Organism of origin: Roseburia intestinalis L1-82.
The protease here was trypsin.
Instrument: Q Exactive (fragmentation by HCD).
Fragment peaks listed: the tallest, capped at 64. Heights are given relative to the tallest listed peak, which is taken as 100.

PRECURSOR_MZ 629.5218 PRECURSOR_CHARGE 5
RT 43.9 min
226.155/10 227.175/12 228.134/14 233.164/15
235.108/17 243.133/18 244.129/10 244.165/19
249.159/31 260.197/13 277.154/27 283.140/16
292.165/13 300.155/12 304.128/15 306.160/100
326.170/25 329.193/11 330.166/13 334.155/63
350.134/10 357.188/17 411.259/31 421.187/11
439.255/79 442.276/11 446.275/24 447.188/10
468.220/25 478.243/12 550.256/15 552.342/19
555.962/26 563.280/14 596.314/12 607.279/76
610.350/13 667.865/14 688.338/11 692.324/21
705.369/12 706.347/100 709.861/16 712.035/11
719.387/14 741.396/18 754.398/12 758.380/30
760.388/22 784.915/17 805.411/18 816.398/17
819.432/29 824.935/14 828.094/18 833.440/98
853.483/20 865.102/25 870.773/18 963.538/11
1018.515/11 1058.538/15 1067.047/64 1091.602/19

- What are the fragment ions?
  260.20: y2, 283.14: internal PGQ, 300.16: internal LEG, 306.16: a2, 330.17: internal SLE, 334.16: b2, 350.13: internal EGY, 421.19: b3, 446.28: y3, 447.19: internal PSFD, 468.22: internal PGQGQ, 555.96: y13^3, 610.35: y9^2, 667.87: y10^2, 741.40: y11^2, 754.40: y19^3, 784.92: y12^2, 824.94: y13-NH3^2, 833.44: y13^2, 870.77: y22^3, 963.54: y7, 1018.52: y17^2, 1058.54: y18-NH3^2, 1067.05: y18^2, 1091.60: y8

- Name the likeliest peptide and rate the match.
  FWSLEGYKPGQGQPSFDKQFVRDWLK
Confidence: secure
Alternatives: nothing close

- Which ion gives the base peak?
  Peak m/z 306.160 -> a2: the first 2 residues (FW), charge 1+, minus CO.